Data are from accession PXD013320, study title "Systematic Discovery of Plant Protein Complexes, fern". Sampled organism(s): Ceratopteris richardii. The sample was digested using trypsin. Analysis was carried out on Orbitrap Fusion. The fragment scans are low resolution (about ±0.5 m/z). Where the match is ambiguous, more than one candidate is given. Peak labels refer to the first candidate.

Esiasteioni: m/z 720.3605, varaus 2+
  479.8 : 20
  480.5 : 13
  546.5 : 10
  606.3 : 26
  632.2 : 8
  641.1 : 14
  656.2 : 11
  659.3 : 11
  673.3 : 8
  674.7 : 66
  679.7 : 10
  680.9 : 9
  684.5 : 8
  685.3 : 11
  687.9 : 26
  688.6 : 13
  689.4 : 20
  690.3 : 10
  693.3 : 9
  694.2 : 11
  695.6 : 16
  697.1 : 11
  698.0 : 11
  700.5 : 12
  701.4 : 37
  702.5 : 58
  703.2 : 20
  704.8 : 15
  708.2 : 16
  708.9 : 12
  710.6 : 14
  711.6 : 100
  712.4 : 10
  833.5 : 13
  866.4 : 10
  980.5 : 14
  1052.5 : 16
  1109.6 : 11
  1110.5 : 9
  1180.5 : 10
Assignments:
- 673.3: y_6
- 606.3: y_12²⁺
- 866.4: b_9
- 1052.5: b_11
- 711.6: prec-H2O²⁺
Ranked matches: {"DISGGEHAVADLQK": "90%"}
Modifications: none | Theoretical neutral mass: 1438.7052 Da | Protein match: Uncharacterized protein (KP509_34G055000, A0A8T2QK62)